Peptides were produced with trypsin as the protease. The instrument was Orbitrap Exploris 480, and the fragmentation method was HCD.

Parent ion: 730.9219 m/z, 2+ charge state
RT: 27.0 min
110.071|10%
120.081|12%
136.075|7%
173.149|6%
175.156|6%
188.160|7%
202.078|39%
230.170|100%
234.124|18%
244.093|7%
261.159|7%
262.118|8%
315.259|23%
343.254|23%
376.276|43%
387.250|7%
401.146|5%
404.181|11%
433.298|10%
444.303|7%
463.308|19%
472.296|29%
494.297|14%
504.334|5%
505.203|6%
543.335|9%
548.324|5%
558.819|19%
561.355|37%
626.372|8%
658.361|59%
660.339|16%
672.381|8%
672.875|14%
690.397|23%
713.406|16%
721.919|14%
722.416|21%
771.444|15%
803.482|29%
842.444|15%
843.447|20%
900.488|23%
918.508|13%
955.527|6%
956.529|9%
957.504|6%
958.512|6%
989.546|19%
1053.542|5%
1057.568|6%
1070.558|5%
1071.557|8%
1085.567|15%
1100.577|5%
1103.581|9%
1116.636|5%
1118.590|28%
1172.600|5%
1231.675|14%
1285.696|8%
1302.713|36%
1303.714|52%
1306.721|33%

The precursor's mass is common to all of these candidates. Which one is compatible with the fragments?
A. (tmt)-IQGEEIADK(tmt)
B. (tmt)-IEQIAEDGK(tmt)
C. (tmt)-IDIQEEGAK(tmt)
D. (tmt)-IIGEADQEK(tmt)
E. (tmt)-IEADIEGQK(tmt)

Option E. b and y ions matched in the spectrum: 4 for A, 8 for B, 6 for C, 5 for D and 16 for E.

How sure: 99%
Peak identities: 230.170 intact tag, 315.259 a1, 343.254 b1, 376.276 y1, 444.303 a2, 472.296 b2, 504.334 y2, 543.335 b3, 561.355 y3, 658.361 b4, 672.381 y4-18, 690.397 y4, 721.919 parent-18(2+), 722.416 parent-18(2+) 13C, 771.444 b5, 803.482 y5, 900.488 b6, 918.508 y6, 957.504 b7, 958.512 b7 13C, 989.546 y7, 1057.568 a8, 1085.567 b8, 1100.577 y8-18, 1118.590 y8